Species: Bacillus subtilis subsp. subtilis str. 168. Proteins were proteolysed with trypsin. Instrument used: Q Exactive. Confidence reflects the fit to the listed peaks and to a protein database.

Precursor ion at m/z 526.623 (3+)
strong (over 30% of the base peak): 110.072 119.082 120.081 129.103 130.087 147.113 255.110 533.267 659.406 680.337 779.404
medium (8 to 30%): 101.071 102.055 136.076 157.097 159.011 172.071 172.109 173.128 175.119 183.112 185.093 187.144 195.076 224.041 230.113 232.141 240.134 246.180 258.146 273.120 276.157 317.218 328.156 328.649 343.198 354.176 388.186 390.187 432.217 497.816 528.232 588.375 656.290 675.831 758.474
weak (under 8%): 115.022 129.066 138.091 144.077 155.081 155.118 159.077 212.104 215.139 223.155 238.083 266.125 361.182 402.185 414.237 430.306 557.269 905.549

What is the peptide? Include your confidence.
QAAHHQFVASALAVK
Est. probability: 0.99

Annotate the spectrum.
101.071 = a1 | 110.072 = immonium H | 120.081 = immonium F | 129.103 = y1-18 | 130.087 = y1-17 | 147.113 = y1 | 172.109 = a2 | 212.104 = int ASA-18 | 230.113 = int ASA | 240.134 = int VAS-18 | 246.180 = y2 | 258.146 = int VAS | 317.218 = y3 | 328.156 = b6-18^2 | 328.649 = b6-17^2 | 343.198 = int ASAL | 390.187 = b4-18 | 402.185 = b7-17^2 | 430.306 = y4 | 528.232 = b5-17 | 588.375 = y6 | 656.290 = b6-17 | 659.406 = y7 | 758.474 = y8 | 905.549 = y9

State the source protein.
Aryl-phospho-beta-D-glucosidase BglH (bglH, P40740), residues 203 to 217.

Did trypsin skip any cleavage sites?
Missed sites: 0.

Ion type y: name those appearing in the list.
y1, y2, y3, y4, y6, y7, y8 and y9.

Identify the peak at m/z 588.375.
mz=588.375; ion=y6; description=the last 6 residues (SALAVK), charge 1+